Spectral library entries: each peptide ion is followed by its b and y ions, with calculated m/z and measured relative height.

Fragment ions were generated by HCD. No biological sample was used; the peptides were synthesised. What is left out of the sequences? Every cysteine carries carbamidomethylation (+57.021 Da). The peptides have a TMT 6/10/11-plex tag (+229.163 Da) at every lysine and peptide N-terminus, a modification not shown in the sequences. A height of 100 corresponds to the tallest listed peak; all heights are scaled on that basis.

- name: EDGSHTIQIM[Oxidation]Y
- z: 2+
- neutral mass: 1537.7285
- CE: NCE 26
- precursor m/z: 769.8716
| ProductMz | Relative intensity | annotation |
| ----- | ----- | ----- |
| 329.117 | 18 | y2 |
| 359.213 | 1 | b1 |
| 378.180 | 4 | b5(2+) |
| 428.704 | 19 | b6(2+) |
| 442.201 | 11 | y3 |
| 474.240 | 5 | b2 |
| 485.246 | 14 | b7(2+) |
| 531.261 | 2 | b3 |
| 549.275 | 100 | b8(2+) |
| 570.259 | 7 | y4 |
| 605.817 | 48 | b9(2+) |
| 618.293 | 5 | b4 |
| 679.335 | 44 | b10(2+) |
| 683.343 | 2 | y5 |
| 755.352 | 13 | b5 |
| 856.400 | 16 | b6 |
| 969.484 | 27 | b7 |
| 1065.503 | 1 | y9 |
| 1097.542 | 26 | b8 |
| 1210.627 | 11 | b9 |

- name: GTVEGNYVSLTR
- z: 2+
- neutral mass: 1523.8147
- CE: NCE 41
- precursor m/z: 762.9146
| ProductMz | Relative intensity | annotation |
| ----- | ----- | ----- |
| 175.119 | 62 | y1 |
| 276.167 | 11 | y2 |
| 287.192 | 20 | b1 |
| 388.239 | 36 | b2 |
| 389.251 | 10 | y3 |
| 476.283 | 12 | y4 |
| 487.308 | 32 | b3 |
| 575.351 | 7 | y5 |
| 616.350 | 36 | b4 |
| 673.372 | 29 | b5 |
| 738.414 | 7 | y6 |
| 787.415 | 100 | b6 |
| 852.457 | 3 | y7 |
| 909.479 | 29 | y8 |
| 950.478 | 36 | b7 |
| 1038.521 | 12 | y9 |
| 1049.547 | 9 | b8 |
| 1136.578 | 6 | b9 |
| 1137.590 | 10 | y10 |
| 1238.638 | 5 | y11 |

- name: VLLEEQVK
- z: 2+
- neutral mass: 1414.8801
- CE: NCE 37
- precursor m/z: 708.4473
| ProductMz | Relative intensity | annotation |
| ----- | ----- | ----- |
| 329.239 | 100 | b1 |
| 376.276 | 74 | y1 |
| 442.323 | 82 | b2 |
| 475.344 | 33 | y2 |
| 555.407 | 41 | b3 |
| 603.403 | 31 | y3 |
| 684.449 | 46 | b4 |
| 732.445 | 36 | y4 |
| 813.492 | 39 | b5 |
| 861.488 | 39 | y5 |
| 941.551 | 44 | b6 |
| 974.572 | 39 | y6 |
| 1040.619 | 20 | b7 |
| 1087.656 | 50 | y7 |

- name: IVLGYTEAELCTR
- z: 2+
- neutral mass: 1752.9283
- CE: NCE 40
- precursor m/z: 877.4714
| ProductMz | Relative intensity | annotation |
| ----- | ----- | ----- |
| 175.119 | 32 | y1 |
| 276.167 | 11 | y2 |
| 343.254 | 100 | b1 |
| 436.197 | 9 | y3 |
| 442.323 | 61 | b2 |
| 549.281 | 31 | y4 |
| 555.407 | 22 | b3 |
| 612.428 | 28 | b4 |
| 678.324 | 5 | y5 |
| 749.361 | 24 | y6 |
| 775.492 | 17 | b5 |
| 876.539 | 10 | b6 |
| 878.404 | 7 | y7 |
| 979.451 | 8 | y8 |
| 1005.582 | 13 | b7 |
| 1076.619 | 7 | b8 |
| 1142.515 | 5 | y9 |
| 1199.536 | 22 | y10 |
| 1205.661 | 8 | b9 |
| 1312.620 | 18 | y11 |
| 1411.689 | 19 | y12 |

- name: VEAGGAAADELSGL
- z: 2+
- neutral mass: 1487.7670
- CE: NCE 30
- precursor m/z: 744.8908
| ProductMz | Relative intensity | annotation |
| ----- | ----- | ----- |
| 132.102 | 12 | y1 |
| 189.123 | 16 | y2 |
| 276.155 | 24 | y3 |
| 329.239 | 7 | b1 |
| 389.239 | 8 | y4 |
| 458.281 | 10 | b2 |
| 518.282 | 1 | y5 |
| 529.318 | 9 | b3 |
| 586.340 | 9 | b4 |
| 633.309 | 2 | y6 |
| 643.361 | 23 | b5 |
| 714.398 | 100 | b6 |
| 785.435 | 85 | b7 |
| 856.473 | 70 | b8 |
| 971.500 | 53 | b9 |
| 1100.542 | 95 | b10 |
| 1213.626 | 20 | b11 |
| 1300.658 | 1 | b12 |
| 1357.680 | 1 | b13 |

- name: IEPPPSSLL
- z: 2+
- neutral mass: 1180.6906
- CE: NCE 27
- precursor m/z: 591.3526
| ProductMz | Relative intensity | annotation |
| ----- | ----- | ----- |
| 132.102 | 6 | y1 |
| 245.186 | 34 | y2 |
| 332.218 | 5 | y3 |
| 343.254 | 6 | b1 |
| 472.297 | 70 | b2 |
| 516.303 | 5 | y5 |
| 569.350 | 72 | b3 |
| 613.356 | 3 | y6 |
| 666.402 | 6 | b4 |
| 710.408 | 12 | y7 |
| 850.487 | 28 | b6 |
| 937.519 | 100 | b7 |
| 1050.603 | 14 | b8 |

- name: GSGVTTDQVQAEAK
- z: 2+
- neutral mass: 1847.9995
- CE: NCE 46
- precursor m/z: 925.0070
| ProductMz | Relative intensity | annotation |
| ----- | ----- | ----- |
| 287.192 | 39 | b1 |
| 374.224 | 42 | b2 |
| 376.276 | 71 | y1 |
| 431.245 | 100 | b3 |
| 447.313 | 69 | y2 |
| 530.314 | 72 | b4 |
| 576.355 | 21 | y3 |
| 631.361 | 33 | b5 |
| 647.393 | 23 | y4 |
| 732.409 | 11 | b6 |
| 775.451 | 19 | y5 |
| 847.436 | 81 | b7 |
| 874.520 | 5 | y6 |
| 975.494 | 31 | b8 |
| 1002.578 | 4 | y7 |
| 1074.563 | 9 | b9 |
| 1117.605 | 1 | y8 |
| 1202.621 | 6 | b10 |
| 1218.653 | 1 | y9 |
| 1273.659 | 1 | b11 |

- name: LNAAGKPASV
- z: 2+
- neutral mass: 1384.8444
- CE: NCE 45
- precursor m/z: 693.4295
| ProductMz | Relative intensity | annotation |
| ----- | ----- | ----- |
| 118.086 | 1 | y1 |
| 205.118 | 10 | y2 |
| 276.155 | 4 | y3 |
| 343.254 | 87 | b1 |
| 373.208 | 24 | y4 |
| 457.297 | 100 | b2 |
| 507.329 | 35 | b6(2+) |
| 528.334 | 76 | b3 |
| 555.855 | 3 | b7(2+) |
| 591.374 | 8 | b8(2+) |
| 599.371 | 56 | b4 |
| 634.890 | 4 | b9(2+) |
| 656.393 | 47 | b5 |
| 730.466 | 10 | y5 |
| 787.488 | 16 | y6 |
| 858.525 | 30 | y7 |
| 929.562 | 5 | y8 |
| 1043.605 | 6 | y9 |

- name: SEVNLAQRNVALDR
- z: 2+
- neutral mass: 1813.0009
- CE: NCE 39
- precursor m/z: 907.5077
| ProductMz | Relative intensity | annotation |
| ----- | ----- | ----- |
| 175.119 | 100 | y1 |
| 290.146 | 6 | y2 |
| 317.202 | 13 | b1 |
| 403.230 | 3 | y3 |
| 422.243 | 3 | y7(2+) |
| 446.245 | 31 | b2 |
| 474.267 | 8 | y4 |
| 545.313 | 14 | b3 |
| 564.322 | 4 | b8(2+) |
| 573.336 | 5 | y5 |
| 621.344 | 6 | b9(2+) |
| 635.355 | 2 | y11(2+) |
| 659.356 | 28 | b4 |
| 670.878 | 6 | b10(2+) |
| 684.889 | 12 | y12(2+) |
| 687.378 | 11 | y6 |
| 706.396 | 14 | b11(2+) |
| 762.938 | 9 | b12(2+) |
| 772.440 | 18 | b5 |
| 820.452 | 69 | b13(2+) |
| 843.480 | 49 | y7 |
| 971.538 | 8 | y8 |
| 1127.637 | 2 | b8 |
| 1411.786 | 2 | b11 |
| 1639.896 | 12 | b13 |

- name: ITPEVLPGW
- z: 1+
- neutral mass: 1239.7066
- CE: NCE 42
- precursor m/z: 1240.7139
| ProductMz | Relative intensity | annotation |
| ----- | ----- | ----- |
| 205.097 | 3 | y1 |
| 262.119 | 7 | y2 |
| 343.254 | 81 | b1 |
| 359.171 | 10 | y3 |
| 444.302 | 67 | b2 |
| 541.355 | 2 | b3 |
| 670.397 | 100 | b4 |
| 769.466 | 12 | b5 |
| 882.550 | 2 | b6 |

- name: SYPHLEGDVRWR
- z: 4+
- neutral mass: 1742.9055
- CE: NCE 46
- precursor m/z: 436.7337
| ProductMz | Relative intensity | annotation |
| ----- | ----- | ----- |
| 175.119 | 31 | y1 |
| 206.127 | 1 | y4(3+) |
| 259.153 | 2 | y3(2+) |
| 308.688 | 42 | y4(2+) |
| 317.202 | 63 | b1 |
| 357.692 | 4 | b4(2+) |
| 361.198 | 21 | y2 |
| 394.712 | 2 | y6(2+) |
| 480.266 | 100 | b2 |
| 515.775 | 3 | y8(2+) |
| 577.318 | 5 | b3 |
| 616.368 | 2 | y4 |
| 714.377 | 4 | b4 |
| 917.459 | 1 | y7 |
| 1013.525 | 1 | b7 |

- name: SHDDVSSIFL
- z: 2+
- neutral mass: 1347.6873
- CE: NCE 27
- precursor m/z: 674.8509
| ProductMz | Relative intensity | annotation |
| ----- | ----- | ----- |
| 279.170 | 75 | y2 |
| 392.195 | 30 | b5(2+) |
| 392.254 | 2 | y3 |
| 435.711 | 32 | b6(2+) |
| 479.227 | 100 | b7(2+) |
| 535.769 | 34 | b8(2+) |
| 569.288 | 2 | b3 |
| 609.304 | 27 | b9(2+) |
| 684.315 | 7 | b4 |
| 783.383 | 14 | b5 |
| 870.415 | 9 | b6 |
| 957.448 | 20 | b7 |
| 1070.532 | 34 | b8 |
| 1217.600 | 2 | b9 |

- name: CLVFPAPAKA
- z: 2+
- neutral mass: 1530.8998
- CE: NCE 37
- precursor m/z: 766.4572
| ProductMz | Relative intensity | annotation |
| ----- | ----- | ----- |
| 390.201 | 73 | b1 |
| 447.313 | 17 | y2 |
| 503.285 | 79 | b2 |
| 518.350 | 3 | y3 |
| 602.353 | 100 | b3 |
| 615.403 | 97 | y4 |
| 686.440 | 16 | y5 |
| 721.933 | 7 | b9(2+) |
| 749.422 | 56 | b4 |
| 783.493 | 86 | y6 |
| 846.474 | 4 | b5 |
| 917.512 | 13 | b6 |
| 930.561 | 39 | y7 |
| 1029.629 | 9 | y8 |
| 1142.714 | 4 | y9 |

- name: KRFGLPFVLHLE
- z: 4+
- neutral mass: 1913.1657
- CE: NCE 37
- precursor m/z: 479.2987
| ProductMz | Relative intensity | annotation |
| ----- | ----- | ----- |
| 148.060 | 11 | y1 |
| 261.145 | 13 | y2 |
| 316.545 | 6 | b4(3+) |
| 354.239 | 5 | b5(3+) |
| 372.268 | 3 | b2(2+) |
| 386.590 | 20 | b6(3+) |
| 398.203 | 5 | y3 |
| 427.742 | 2 | y7(2+) |
| 435.613 | 37 | b7(3+) |
| 468.636 | 38 | b8(3+) |
| 474.313 | 4 | b4(2+) |
| 506.330 | 9 | b9(3+) |
| 511.287 | 2 | y4 |
| 530.855 | 9 | b5(2+) |
| 579.382 | 5 | b6(2+) |
| 610.356 | 2 | y5 |
| 652.916 | 100 | b7(2+) |
| 702.450 | 97 | b8(2+) |
| 757.424 | 1 | y6 |
| 758.992 | 31 | b9(2+) |
| 854.477 | 1 | y7 |